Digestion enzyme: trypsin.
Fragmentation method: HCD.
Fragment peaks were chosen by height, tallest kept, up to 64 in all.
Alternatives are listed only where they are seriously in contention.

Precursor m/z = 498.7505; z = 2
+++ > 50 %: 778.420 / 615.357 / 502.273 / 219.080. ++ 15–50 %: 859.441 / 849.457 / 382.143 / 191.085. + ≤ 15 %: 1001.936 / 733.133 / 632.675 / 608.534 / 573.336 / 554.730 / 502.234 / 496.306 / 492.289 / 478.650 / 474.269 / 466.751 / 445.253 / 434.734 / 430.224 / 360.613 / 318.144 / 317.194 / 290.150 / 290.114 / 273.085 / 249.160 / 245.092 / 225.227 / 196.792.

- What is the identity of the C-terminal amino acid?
  Arginine, symbol R.

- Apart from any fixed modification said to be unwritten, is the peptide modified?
  Yes: oxidation on M1.

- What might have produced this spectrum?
  - M(ox)AYLGQAAR [firm, 99%]

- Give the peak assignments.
  317.194 is y3 +AAR | 445.253 is y4 +Q | 502.273 is y5 +G | 615.357 is y6 +L | 778.420 is y7 +Y | 849.457 is y8 +A | 219.080 is b2 +M(ox)A | 382.143 is b3 +Y | 318.144 is b3-64 | 191.085 is a2 | 466.751 is prec-64^2

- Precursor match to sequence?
  Since the calculated m/z is 498.7502, the error works out to +0.6 ppm.

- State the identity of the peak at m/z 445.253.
  The peak at m/z 445.253 is the ion y4, which here means the last 4 residues (QAAR), charge 1+.

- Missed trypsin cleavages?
  It has none.

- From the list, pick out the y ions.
  y3, y4, y5, y6, y7 and y8.